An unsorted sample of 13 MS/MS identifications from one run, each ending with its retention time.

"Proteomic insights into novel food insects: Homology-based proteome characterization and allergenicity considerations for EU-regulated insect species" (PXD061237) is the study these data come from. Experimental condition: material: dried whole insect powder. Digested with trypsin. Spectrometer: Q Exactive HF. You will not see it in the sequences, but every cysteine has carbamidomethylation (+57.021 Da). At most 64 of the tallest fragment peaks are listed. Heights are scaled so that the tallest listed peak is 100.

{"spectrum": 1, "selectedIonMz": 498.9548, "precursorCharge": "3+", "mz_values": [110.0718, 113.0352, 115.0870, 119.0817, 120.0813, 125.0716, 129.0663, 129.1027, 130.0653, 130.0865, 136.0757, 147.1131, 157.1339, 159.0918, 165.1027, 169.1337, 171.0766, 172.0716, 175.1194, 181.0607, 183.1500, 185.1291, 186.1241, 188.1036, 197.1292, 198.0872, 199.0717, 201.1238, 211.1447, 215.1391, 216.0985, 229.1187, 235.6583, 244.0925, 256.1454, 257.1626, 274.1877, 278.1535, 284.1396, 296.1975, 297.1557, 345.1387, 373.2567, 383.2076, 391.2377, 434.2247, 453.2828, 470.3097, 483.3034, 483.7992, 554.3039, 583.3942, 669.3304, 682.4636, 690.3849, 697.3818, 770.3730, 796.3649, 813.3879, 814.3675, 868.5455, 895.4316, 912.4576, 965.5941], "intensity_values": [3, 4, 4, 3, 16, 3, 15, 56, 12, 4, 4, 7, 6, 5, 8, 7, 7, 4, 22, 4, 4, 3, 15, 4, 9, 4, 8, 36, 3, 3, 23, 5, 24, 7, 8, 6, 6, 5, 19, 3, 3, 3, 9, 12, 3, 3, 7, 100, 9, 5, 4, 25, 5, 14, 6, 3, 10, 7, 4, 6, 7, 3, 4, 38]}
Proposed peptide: TNEGKPWVLPVVR
Match probability: 99%
Annotation: Imm-W (159.0918), int PV-CO (169.1337), y1 (175.1194), int LP-CO (183.1500), int GK (186.1241), a2 (188.1036), int PV (197.1292), b2-H2O (198.0872), b2-NH3 (199.0717), int LP (211.1447), b2 (216.0985), y4(2+) (235.6583), int NE (244.0925), int PW-CO (256.1454), y2-NH3 (257.1626), y2 (274.1877), int PW (284.1396), int PVV (296.1975), b3 (345.1387), y3 (373.2567), int PWV (383.2076), y4-NH3 (453.2828), y4 (470.3097), y8(2+) (483.3034), y5 (583.3942), y6 (682.4636), b7-NH3 (796.3649), b7 (813.3879), y7 (868.5455), b8-NH3 (895.4316), b8 (912.4576), y8 (965.5941)
Eluted at 32.7 min

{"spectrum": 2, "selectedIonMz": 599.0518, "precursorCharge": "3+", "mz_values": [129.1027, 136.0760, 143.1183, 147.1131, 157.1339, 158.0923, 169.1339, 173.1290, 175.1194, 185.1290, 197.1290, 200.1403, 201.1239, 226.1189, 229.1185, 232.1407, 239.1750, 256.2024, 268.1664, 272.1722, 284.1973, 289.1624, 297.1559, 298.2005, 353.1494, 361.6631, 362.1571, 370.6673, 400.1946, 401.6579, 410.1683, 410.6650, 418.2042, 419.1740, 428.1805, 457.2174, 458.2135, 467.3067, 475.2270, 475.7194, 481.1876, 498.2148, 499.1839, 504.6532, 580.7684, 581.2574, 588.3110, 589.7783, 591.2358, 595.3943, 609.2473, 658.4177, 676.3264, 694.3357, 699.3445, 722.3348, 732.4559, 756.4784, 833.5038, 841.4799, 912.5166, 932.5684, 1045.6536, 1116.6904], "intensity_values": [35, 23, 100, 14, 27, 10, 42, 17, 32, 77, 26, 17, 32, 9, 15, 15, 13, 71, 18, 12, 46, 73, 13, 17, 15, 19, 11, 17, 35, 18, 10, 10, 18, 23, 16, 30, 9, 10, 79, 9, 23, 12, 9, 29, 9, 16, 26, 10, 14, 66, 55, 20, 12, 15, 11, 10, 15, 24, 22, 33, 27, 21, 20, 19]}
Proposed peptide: LAVPVAKAIVTHPLLPR
Match probability: 99%
Annotation: a2 (157.1339), y1-NH3 (158.0923), y1 (175.1194), b2 (185.1290), a3 (256.2024), int AVP (268.1664), y2 (272.1722), b3 (284.1973), y5(2+) (298.2005), y14(3+) (504.6532), y5 (595.3943), y12(2+) (658.4177), y6 (732.4559), y14(2+) (756.4784), y7 (833.5038), y8 (932.5684), y9 (1045.6536), y10 (1116.6904)
Eluted at 36.3 min

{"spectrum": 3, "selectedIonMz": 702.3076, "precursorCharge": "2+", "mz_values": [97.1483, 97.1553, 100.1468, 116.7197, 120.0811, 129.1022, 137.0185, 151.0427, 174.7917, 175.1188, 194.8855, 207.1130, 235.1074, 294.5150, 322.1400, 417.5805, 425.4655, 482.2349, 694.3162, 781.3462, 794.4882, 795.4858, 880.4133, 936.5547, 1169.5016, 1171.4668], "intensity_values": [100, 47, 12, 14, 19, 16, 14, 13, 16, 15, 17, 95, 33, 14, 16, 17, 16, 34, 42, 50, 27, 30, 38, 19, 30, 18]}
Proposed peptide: SFSSDVSPDGSYR
Match probability: 99%
Annotation: Imm-F (120.0811), y1 (175.1188), a2 (207.1130), b2 (235.1074), b3 (322.1400), y4 (482.2349), y6 (694.3162), y7 (781.3462), y8 (880.4133), y11 (1169.5016)
Eluted at 4.6 min

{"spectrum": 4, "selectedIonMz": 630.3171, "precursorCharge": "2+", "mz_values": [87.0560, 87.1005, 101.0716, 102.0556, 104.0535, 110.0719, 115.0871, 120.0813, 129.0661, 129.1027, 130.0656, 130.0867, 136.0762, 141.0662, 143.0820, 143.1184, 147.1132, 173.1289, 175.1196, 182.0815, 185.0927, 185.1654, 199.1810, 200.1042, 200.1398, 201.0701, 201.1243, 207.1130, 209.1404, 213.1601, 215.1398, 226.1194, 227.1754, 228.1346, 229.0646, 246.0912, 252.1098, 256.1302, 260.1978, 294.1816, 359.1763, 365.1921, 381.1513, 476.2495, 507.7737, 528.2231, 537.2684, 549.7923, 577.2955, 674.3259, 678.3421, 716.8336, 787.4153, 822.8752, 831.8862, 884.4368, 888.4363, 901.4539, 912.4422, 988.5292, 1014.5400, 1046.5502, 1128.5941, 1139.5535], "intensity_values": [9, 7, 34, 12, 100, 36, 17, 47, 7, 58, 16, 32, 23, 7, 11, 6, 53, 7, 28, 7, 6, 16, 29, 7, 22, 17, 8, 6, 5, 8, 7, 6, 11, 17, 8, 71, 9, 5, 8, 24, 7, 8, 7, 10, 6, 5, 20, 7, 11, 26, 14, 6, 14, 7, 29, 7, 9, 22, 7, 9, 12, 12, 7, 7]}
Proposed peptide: MNLNLHNEFK
Match probability: 99%
Annotation: Imm-N (87.0560), Imm-E (102.0556), Imm-M (104.0535), Imm-H (110.0719), Imm-F (120.0813), y1-H2O (129.1027), y1-NH3 (130.0867), y1 (147.1132), int NL-CO (200.1398), int NL (228.1346), b2-NH3 (229.0646), b2 (246.0912), int HN (252.1098), y2 (294.1816), b3 (359.1763), int NLH (365.1921), int HNE (381.1513), y8(2+) (507.7737), int HNEF (528.2231), y4 (537.2684), y5 (674.3259), y6 (787.4153), y7-NH3 (884.4368), y7 (901.4539), y8 (1014.5400)
Eluted at 26.4 min

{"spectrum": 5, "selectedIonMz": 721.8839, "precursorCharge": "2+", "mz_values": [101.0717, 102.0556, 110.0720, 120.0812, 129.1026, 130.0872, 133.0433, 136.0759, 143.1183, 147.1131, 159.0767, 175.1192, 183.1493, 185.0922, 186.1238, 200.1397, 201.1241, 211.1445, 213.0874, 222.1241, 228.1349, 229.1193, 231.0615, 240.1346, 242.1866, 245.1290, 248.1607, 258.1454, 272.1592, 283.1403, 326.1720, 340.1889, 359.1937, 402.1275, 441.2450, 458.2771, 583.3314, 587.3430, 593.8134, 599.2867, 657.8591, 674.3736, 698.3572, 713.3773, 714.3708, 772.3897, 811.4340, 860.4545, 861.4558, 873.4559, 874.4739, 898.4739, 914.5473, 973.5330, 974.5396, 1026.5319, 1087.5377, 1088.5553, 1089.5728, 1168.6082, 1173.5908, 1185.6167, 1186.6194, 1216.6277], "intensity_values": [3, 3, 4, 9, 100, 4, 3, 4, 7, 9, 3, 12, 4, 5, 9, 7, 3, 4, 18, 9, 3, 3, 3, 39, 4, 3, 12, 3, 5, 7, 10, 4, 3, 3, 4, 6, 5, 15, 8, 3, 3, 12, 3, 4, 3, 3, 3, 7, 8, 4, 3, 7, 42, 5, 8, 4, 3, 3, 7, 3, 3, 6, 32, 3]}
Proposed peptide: EKPDLWSPLETK
Match probability: 99%
Annotation: a1 (102.0556), y1-H2O (129.1026), y1-NH3 (130.0872), y1 (147.1131), b2-H2O (240.1346), y2 (248.1607), b2 (258.1454), int PDL (326.1720), int PLE (340.1889), y3-H2O (359.1937), y5 (587.3430), int PDLWS (599.2867), y6 (674.3736), y7 (860.4545), y7 iso1 (861.4558), y8 (973.5330), y9 (1088.5553), y10 (1185.6167)
Eluted at 33.0 min

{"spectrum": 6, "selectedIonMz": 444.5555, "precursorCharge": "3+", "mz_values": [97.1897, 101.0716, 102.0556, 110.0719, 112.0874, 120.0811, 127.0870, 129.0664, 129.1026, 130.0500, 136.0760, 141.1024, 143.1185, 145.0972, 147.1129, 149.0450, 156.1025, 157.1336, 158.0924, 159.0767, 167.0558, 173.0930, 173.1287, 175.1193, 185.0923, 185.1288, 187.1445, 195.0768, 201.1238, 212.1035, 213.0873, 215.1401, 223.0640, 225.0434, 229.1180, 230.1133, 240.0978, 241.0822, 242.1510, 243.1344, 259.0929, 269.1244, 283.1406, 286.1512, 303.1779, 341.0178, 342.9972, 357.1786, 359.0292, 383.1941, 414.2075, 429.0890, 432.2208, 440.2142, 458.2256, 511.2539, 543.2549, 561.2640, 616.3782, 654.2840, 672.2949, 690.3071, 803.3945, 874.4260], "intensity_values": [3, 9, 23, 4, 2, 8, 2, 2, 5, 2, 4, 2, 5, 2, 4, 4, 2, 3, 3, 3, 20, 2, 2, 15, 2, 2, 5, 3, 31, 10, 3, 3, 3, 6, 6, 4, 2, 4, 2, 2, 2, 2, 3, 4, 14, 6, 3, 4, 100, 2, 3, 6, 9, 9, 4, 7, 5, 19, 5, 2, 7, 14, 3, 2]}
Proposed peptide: DIQTALEEEQR
Match probability: 99%
Annotation: Imm-Q (101.0716), Imm-E (102.0556), Imm-R-NH3 (112.0874), y1-NH3 (158.0924), y1 (175.1193), a2 (201.1238), b2 (229.1180), y2-NH3 (286.1512), y2 (303.1779), b3 (357.1786), y3-H2O (414.2075), y3 (432.2208), b4-H2O (440.2142), b4 (458.2256), b5-H2O (511.2539), y4-H2O (543.2549), y4 (561.2640), y5-H2O (672.2949), y5 (690.3071), y6 (803.3945), y7 (874.4260)
Eluted at 28.3 min

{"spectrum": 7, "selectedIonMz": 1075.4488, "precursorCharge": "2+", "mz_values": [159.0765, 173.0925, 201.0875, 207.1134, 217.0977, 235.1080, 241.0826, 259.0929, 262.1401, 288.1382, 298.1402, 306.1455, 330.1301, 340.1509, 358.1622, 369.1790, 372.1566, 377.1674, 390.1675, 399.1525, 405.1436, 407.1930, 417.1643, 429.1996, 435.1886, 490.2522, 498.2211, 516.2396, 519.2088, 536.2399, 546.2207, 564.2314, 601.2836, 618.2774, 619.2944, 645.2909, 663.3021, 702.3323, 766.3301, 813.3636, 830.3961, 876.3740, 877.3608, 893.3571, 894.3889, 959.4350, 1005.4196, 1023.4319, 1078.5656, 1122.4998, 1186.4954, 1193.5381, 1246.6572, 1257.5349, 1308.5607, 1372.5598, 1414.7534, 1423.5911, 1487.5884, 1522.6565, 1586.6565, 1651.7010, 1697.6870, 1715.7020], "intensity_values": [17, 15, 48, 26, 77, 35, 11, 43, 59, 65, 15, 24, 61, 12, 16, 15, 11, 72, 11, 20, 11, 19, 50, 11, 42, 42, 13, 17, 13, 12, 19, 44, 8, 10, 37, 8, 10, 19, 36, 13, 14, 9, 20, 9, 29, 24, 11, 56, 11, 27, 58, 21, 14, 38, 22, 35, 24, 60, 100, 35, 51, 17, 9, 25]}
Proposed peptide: FSAEEVDDAYEQM(+15.99)EIDDK
Match probability: 99%
Annotation: int SA (159.0765), int AE-CO (173.0925), int AE (201.0875), a2 (207.1134), b2-H2O (217.0977), b2 (235.1080), int EE-H2O (241.0826), int EE (259.0929), y2 (262.1401), b3-H2O (288.1382), b3 (306.1455), int AEE (330.1301), int EEV-H2O (340.1509), int EEV (358.1622), int M(+15.99)EI-H2O (372.1566), y3 (377.1674), int M(+15.99)EI (390.1675), int EQM(+15.99) (405.1436), a4 (407.1930), int SAEE (417.1643), int AEEV (429.1996), b4 (435.1886), y4 (490.2522), a5 (536.2399), b5-H2O (546.2207), b5 (564.2314), y5-H2O (601.2836), y5 (619.2944), b6-H2O (645.2909), b6 (663.3021), y6-CH4SO (702.3323), y6 (766.3301), y7-CH4SO (830.3961), y7-H2O (876.3740), y7-NH3 (877.3608), b8 (893.3571), y7 (894.3889), y8-CH4SO (959.4350), y8-H2O (1005.4196), y8 (1023.4319), y9-CH4SO (1122.4998), y9 (1186.4954), y10-CH4SO (1193.5381), y10 (1257.5349), y11-CH4SO (1308.5607), y11 (1372.5598), y12-CH4SO (1423.5911), y12 (1487.5884), y13-CH4SO (1522.6565), y13 (1586.6565), y14-CH4SO (1651.7010), y14-H2O (1697.6870), y14 (1715.7020)
Eluted at 33.1 min

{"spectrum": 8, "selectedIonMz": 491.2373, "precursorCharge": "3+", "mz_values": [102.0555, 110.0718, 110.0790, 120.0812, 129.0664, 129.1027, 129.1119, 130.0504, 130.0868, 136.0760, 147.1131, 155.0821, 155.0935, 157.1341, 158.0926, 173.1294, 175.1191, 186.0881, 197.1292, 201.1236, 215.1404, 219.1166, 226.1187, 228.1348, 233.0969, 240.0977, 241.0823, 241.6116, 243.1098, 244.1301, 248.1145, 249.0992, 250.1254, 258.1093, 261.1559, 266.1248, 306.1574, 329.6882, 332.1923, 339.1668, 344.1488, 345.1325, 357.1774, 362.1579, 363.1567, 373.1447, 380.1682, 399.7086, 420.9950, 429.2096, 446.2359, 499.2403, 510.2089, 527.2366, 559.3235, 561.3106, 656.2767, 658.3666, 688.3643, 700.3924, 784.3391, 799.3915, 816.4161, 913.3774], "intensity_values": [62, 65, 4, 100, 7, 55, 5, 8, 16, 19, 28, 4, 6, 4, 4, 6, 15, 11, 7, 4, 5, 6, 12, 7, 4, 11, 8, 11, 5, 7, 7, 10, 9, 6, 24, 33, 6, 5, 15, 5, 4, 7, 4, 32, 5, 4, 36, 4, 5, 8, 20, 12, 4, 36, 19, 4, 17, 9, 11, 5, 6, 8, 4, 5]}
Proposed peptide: HQNFEQELNANK
Match probability: 99%
Annotation: Imm-E (102.0555), Imm-H (110.0718), Imm-F (120.0812), y1-H2O (129.1027), y1-NH3 (130.0868), y1 (147.1131), int NA-CO (158.0926), int NA (186.0881), int LN (228.1348), int EQ-H2O (240.0977), int QN (243.1098), y2-NH3 (244.1301), b2-H2O (248.1145), b2-NH3 (249.0992), int EQ (258.1093), y2 (261.1559), b2 (266.1248), y3 (332.1923), int ELN-H2O (339.1668), int ELN (357.1774), b3-H2O (362.1579), b3 (380.1682), y7-H2O(2+) (399.7086), y4-NH3 (429.2096), y4 (446.2359), a4 (499.2403), b4-NH3 (510.2089), b4 (527.2366), y5 (559.3235), b5 (656.2767), y6 (688.3643), b6 (784.3391), y7-NH3 (799.3915), y7 (816.4161), b7 (913.3774)
Eluted at 18.9 min

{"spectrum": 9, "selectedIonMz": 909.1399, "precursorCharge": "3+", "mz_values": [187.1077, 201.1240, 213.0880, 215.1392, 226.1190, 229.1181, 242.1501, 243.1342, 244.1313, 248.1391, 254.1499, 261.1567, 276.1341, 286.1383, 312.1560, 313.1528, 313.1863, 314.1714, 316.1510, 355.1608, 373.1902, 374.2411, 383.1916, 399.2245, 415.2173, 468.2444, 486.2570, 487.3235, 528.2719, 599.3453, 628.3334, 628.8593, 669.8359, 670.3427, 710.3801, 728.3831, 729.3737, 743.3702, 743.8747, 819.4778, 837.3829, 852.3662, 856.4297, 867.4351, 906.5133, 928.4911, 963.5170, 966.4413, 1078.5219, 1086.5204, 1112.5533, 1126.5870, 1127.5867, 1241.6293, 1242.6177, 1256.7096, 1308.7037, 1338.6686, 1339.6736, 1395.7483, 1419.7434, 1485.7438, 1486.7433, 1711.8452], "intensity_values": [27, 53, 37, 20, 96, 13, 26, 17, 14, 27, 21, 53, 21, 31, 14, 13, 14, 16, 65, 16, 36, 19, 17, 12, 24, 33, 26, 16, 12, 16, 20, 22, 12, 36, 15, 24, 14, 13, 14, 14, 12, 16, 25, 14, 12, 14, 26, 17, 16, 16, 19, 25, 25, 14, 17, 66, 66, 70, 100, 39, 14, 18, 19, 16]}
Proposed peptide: SIDVALEVTSPQFPDYGSGFQLINK
Match probability: 99%
Annotation: b2 (201.1240), y2-NH3 (244.1313), y2 (261.1567), int DVA (286.1383), int SPQ (313.1528), int ALE (314.1714), b3 (316.1510), int PQF (373.1902), y3 (374.2411), int IDVA (399.2245), b4 (415.2173), b5-H2O (468.2444), b5 (486.2570), y4 (487.3235), b6 (599.3453), y12(2+) (669.8359), b7-H2O (710.3801), b7 (728.3831), y13(2+) (743.3702), y13(2+) iso1 (743.8747), y7 (819.4778), y8 (906.5133), b9 (928.4911), y9 (963.5170), y10 (1126.5870), y10 iso1 (1127.5867), y11 (1241.6293), y12 (1338.6686), y12 iso1 (1339.6736), y13 (1485.7438), y13 iso1 (1486.7433)
Eluted at 55.9 min

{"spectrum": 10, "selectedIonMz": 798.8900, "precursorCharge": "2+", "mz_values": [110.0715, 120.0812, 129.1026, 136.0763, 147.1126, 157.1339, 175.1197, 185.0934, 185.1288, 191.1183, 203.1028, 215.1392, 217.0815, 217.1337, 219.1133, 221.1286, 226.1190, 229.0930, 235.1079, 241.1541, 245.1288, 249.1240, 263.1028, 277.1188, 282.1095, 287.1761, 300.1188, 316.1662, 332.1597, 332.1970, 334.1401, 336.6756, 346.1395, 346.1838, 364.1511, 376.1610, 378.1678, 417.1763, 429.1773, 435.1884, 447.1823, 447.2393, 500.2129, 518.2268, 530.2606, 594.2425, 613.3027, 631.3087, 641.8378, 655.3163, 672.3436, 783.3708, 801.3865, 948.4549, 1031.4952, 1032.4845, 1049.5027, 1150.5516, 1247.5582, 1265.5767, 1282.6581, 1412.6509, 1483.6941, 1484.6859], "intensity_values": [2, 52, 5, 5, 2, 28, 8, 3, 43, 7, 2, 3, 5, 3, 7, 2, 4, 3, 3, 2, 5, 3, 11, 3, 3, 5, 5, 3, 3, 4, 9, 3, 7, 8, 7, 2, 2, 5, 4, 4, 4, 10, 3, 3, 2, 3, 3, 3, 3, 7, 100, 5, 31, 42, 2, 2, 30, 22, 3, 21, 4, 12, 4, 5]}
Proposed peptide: IAFDTTFEPQTGNR
Match probability: 99%
Annotation: Imm-F (120.0812), a2 (157.1339), y1 (175.1197), int TT-H2O (185.0934), b2 (185.1288), int AF-CO (191.1183), int TT (203.1028), int DT (217.0815), int AF (219.1133), int TF-CO (221.1286), int PQ (226.1190), int FD-CO (235.1079), int TF (249.1240), int FD (263.1028), int FE (277.1188), b3 (332.1970), int AFD (334.1401), int FDT-H2O (346.1395), y3 (346.1838), int FDT (364.1511), int TFE (378.1678), int AFDT (435.1884), b5-H2O (530.2606), b6-H2O (631.3087), y6-NH3 (655.3163), y6 (672.3436), y7-H2O (783.3708), y7 (801.3865), y8 (948.4549), y9-H2O (1031.4952), y9-NH3 (1032.4845), y9 (1049.5027), b10 (1150.5516), y11-H2O (1247.5582), y11 (1265.5767), y12 (1412.6509), y13 (1483.6941), y13 iso1 (1484.6859)
Eluted at 35.1 min

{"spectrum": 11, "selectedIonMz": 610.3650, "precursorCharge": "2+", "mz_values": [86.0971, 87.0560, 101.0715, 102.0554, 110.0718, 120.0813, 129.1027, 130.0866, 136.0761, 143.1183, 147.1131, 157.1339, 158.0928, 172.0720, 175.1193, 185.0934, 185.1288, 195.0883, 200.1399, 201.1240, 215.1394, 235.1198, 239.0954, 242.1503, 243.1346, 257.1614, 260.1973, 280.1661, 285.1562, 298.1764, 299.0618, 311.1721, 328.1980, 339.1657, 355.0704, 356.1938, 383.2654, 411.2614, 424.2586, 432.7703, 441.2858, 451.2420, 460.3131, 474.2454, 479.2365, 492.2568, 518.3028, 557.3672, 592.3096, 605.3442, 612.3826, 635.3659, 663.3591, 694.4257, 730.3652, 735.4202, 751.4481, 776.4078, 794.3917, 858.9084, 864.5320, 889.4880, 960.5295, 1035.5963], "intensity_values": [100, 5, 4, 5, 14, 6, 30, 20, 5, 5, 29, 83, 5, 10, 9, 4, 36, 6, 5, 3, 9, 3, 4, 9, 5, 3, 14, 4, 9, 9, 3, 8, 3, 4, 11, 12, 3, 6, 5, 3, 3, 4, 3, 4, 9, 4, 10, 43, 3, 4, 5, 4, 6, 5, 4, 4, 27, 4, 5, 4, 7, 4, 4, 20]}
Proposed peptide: ALGNIGHPSILK
Match probability: 99%
Annotation: Imm-L/I (86.0971), Imm-N (87.0560), Imm-H (110.0718), y1-H2O (129.1027), y1-NH3 (130.0866), y1 (147.1131), a2 (157.1339), int GN (172.0720), int PS (185.0934), b2 (185.1288), int GH (195.0883), int SI (201.1240), int HP (235.1198), b3 (242.1503), y2 (260.1973), int PSI-H2O (280.1661), int LGN (285.1562), int PSI (298.1764), a4 (328.1980), b4-NH3 (339.1657), b4 (356.1938), int PSIL (411.2614), y8-NH3(2+) (424.2586), y8(2+) (432.7703), y4 (460.3131), y10(2+) (518.3028), y5 (557.3672), a7 (635.3659), b7 (663.3591), y6 (694.4257), y7 (751.4481), y8 (864.5320), b10 (960.5295), y10 (1035.5963)
Eluted at 26.5 min

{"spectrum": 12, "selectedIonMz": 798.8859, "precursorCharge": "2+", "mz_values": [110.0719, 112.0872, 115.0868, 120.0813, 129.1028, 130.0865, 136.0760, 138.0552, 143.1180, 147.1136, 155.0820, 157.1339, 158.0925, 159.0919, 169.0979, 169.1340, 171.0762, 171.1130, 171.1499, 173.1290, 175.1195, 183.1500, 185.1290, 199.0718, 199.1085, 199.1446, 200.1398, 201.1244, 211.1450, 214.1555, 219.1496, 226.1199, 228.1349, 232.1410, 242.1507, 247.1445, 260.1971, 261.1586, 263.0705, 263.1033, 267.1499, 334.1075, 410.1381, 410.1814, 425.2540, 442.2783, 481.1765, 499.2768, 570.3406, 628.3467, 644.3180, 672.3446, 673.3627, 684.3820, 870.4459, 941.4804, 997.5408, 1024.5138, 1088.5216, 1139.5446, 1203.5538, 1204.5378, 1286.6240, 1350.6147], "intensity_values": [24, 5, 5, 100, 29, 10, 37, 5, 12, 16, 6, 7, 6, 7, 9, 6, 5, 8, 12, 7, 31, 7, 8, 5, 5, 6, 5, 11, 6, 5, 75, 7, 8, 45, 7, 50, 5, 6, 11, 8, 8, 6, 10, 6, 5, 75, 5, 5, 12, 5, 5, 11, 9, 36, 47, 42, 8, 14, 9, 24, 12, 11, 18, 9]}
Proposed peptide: VFFDM(+15.99)AADNQPIGR
Match probability: 99%
Annotation: Imm-R-NH3 (112.0872), Imm-F (120.0813), int IG-CO (143.1180), y1-NH3 (158.0925), int IG (171.1130), y1 (175.1195), int PI-CO (183.1500), int PI (211.1450), a2 (219.1496), int QP (226.1199), y2 (232.1410), b2 (247.1445), int DM(+15.99) (263.0705), int FD (263.1033), int DM(+15.99)A (334.1075), int FDM(+15.99) (410.1381), y4-NH3 (425.2540), y4 (442.2783), int FDM(+15.99)A (481.1765), y5 (570.3406), y6 (684.3820), y8 (870.4459), y9 (941.4804), y10-CH4SO (1024.5138), y10 (1088.5216), y11-CH4SO (1139.5446), y11 (1203.5538), y12-CH4SO (1286.6240), y12 (1350.6147)
Eluted at 34.3 min

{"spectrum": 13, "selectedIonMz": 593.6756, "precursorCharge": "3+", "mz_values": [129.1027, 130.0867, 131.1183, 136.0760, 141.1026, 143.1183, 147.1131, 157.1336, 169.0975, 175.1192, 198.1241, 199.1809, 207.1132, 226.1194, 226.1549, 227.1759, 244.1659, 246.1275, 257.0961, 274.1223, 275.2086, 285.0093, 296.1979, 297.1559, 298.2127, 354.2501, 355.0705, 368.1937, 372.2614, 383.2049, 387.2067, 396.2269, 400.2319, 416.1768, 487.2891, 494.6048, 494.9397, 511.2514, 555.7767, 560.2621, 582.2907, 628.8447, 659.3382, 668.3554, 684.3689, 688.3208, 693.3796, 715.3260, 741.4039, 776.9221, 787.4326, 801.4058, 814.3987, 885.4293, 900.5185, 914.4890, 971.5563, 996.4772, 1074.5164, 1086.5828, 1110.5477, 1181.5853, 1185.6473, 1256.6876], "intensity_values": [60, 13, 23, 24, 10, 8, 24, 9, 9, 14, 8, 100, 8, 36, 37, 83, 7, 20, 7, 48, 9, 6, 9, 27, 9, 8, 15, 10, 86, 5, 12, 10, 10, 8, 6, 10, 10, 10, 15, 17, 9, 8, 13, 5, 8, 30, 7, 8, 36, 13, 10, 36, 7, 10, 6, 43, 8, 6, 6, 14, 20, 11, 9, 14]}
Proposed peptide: ILAPQAVDALKGDDPKK
Match probability: 99%
Annotation: y1-H2O (129.1027), y1-NH3 (130.0867), y1 (147.1131), a2 (199.1809), b2 (227.1759), y2 (275.2086), int APQ (297.1559), b3 (298.2127), y3-H2O (354.2501), int APQA (368.1937), y3 (372.2614), int PQAV (396.2269), int KGDD (416.1768), y4 (487.2891), y14(3+) (494.6048), y14(3+) iso1 (494.9397), int PQAVD (511.2514), int PQAVDA (582.2907), y12(2+) (628.8447), y6 (659.3382), y13-NH3(2+) (684.3689), y14(2+) (741.4039), y15(2+) (776.9221), y7 (787.4326), y8 (900.5185), y9 (971.5563), y10 (1086.5828), y11 (1185.6473), y12 (1256.6876)
Eluted at 26.8 min